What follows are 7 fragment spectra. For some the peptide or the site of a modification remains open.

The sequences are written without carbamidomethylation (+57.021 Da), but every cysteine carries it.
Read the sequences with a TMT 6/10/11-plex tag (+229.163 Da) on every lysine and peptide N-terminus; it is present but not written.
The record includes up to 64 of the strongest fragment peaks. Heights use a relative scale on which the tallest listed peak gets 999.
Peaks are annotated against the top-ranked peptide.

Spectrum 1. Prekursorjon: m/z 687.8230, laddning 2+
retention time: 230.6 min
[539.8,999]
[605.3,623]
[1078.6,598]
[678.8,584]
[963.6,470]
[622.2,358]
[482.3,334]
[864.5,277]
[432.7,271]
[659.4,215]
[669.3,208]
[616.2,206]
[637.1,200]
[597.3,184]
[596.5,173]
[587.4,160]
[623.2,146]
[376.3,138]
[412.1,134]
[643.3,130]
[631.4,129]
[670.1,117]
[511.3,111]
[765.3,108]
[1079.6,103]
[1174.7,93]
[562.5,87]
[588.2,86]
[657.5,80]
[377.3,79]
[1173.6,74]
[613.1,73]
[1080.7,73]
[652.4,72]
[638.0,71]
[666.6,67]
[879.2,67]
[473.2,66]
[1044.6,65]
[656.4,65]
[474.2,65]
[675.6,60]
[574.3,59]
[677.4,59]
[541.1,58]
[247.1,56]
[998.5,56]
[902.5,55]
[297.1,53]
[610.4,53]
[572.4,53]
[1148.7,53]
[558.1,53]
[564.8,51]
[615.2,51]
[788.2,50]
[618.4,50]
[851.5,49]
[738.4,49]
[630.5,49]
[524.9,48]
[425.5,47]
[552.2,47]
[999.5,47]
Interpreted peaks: -
ID: unassigned

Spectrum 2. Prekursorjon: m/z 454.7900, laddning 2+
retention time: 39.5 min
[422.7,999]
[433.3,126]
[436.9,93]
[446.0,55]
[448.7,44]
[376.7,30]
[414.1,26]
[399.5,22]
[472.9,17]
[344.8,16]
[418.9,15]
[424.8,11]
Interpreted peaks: -
ID: unknown

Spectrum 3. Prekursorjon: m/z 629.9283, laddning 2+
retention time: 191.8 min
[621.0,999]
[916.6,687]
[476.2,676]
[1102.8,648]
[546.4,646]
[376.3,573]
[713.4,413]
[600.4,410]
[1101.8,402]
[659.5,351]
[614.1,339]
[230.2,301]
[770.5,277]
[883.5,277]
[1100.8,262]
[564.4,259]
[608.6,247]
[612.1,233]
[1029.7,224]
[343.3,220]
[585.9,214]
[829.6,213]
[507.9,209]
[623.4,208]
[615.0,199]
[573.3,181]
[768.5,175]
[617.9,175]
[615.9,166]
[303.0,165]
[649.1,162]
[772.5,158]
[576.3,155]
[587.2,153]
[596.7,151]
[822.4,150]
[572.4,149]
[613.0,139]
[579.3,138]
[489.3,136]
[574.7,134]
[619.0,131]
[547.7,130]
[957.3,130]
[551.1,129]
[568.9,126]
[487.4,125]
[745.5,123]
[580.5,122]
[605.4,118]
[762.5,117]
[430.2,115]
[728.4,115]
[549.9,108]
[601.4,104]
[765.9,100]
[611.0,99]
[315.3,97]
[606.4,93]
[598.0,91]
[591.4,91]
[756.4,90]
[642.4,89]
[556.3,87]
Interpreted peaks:
ion	m/z
y1 +K	376.3
y2 +L	489.3
y3 +G	546.4
y4 +L	659.5
y5 +L	772.5
y6 +G	829.6
y7 +S	916.6
b1 +L	343.3
b2 +S	430.2
b3 +G	487.4
b4 +L	600.4
b5 +L	713.4
b6 +G	770.5
b7 +L	883.5
a1	315.3
a4	572.4
precursor-H2O++	621.0
b4 13C	601.4
ID: LSGLLGLK
Conf.: 98%

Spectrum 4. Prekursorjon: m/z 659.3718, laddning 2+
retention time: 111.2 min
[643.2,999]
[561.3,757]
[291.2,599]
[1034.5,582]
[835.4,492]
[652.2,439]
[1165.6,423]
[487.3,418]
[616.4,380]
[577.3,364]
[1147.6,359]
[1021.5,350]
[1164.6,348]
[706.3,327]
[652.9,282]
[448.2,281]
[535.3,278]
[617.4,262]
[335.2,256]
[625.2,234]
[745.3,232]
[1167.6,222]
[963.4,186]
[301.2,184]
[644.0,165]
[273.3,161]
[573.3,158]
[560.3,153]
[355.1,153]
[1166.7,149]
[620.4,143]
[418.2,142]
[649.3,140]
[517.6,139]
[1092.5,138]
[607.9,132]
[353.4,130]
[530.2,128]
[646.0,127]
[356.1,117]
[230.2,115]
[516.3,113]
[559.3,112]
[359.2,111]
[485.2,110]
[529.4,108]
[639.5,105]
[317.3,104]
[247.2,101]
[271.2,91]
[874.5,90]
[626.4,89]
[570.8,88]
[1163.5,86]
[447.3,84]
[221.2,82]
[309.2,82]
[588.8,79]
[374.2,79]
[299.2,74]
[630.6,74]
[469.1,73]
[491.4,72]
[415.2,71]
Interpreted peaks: -
ID: no peptide assigned

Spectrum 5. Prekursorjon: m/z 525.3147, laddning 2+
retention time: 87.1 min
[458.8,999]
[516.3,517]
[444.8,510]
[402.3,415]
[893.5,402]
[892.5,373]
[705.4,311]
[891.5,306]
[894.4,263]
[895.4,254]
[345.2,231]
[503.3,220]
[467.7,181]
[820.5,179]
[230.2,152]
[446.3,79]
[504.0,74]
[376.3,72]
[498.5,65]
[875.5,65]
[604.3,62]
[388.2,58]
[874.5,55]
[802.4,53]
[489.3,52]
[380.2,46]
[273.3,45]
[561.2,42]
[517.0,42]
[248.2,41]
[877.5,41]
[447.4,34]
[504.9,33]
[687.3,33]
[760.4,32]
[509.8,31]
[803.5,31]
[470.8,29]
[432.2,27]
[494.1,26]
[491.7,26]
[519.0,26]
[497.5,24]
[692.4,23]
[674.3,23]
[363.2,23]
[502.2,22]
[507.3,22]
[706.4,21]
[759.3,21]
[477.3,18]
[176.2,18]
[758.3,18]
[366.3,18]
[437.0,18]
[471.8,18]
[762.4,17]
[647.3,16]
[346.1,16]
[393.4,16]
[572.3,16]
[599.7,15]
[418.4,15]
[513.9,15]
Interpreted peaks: -
ID: unassigned

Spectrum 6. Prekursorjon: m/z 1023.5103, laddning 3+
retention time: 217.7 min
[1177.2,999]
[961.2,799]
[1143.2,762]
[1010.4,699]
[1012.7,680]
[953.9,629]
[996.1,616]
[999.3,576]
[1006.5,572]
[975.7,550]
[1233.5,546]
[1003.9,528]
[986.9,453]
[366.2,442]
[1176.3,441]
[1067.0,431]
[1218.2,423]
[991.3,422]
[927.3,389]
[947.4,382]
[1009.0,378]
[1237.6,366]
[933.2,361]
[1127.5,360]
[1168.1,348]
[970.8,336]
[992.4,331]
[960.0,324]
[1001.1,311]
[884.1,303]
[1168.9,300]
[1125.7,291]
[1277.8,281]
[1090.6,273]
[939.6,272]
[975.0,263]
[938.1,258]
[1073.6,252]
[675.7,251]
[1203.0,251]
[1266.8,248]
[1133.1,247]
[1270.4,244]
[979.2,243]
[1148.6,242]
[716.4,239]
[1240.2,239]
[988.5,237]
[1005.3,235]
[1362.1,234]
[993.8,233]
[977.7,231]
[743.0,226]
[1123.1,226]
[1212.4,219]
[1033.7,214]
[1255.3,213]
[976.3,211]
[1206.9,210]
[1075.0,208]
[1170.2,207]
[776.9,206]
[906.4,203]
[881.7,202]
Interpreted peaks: -
ID: no reliable match

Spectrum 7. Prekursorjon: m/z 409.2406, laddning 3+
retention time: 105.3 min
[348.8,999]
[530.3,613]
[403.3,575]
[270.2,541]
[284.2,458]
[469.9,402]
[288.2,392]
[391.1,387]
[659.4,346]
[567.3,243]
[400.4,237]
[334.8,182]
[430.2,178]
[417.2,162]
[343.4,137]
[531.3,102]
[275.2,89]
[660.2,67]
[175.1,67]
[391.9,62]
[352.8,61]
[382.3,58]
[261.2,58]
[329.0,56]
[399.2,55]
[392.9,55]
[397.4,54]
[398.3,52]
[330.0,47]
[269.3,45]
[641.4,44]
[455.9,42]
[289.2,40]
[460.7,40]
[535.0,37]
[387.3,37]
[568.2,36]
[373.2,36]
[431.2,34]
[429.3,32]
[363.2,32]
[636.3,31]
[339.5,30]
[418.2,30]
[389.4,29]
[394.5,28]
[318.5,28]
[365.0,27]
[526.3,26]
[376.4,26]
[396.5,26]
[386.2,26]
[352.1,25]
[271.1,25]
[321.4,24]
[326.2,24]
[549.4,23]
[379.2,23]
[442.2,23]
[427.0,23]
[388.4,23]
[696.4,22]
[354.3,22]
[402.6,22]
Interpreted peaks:
ion	m/z
y1 +R	175.1
y2 +L	288.2
y3 +E	417.2
y4 +L	530.3
y5 +E	659.4
y7++ +SH	442.2
b1 +L	343.4
b2 +S	430.2
b3 +H	567.3
b3++	284.2
b4 +E	696.4
b4++	348.8
b6++ +LE	469.9
y2-H2O	270.2
b3-H2O	549.4
b3-H2O++	275.2
precursor-H2O+++	403.3
y3 13C	418.2
b2 13C	431.2
y4 13C	531.3
b3 13C	568.2
y5 13C	660.2
ID: LSHELELR
Conf.: 95%

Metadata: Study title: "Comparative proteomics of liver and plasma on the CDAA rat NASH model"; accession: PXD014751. Biological source: Rattus norvegicus. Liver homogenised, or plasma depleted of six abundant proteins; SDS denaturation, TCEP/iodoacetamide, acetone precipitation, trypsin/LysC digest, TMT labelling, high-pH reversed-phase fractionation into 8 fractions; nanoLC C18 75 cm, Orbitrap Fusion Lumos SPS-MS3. Sample details: strain: Han Wistar (RjHan:WI); time: 12 weeks on diet; diet: CDAA and CSAA animals mixed in one TMT plex. The digesting enzyme was trypsin. MS/MS on Orbitrap Fusion Lumos, fragmentation by CID. MS2 resolution: low (0.5 m/z tolerance).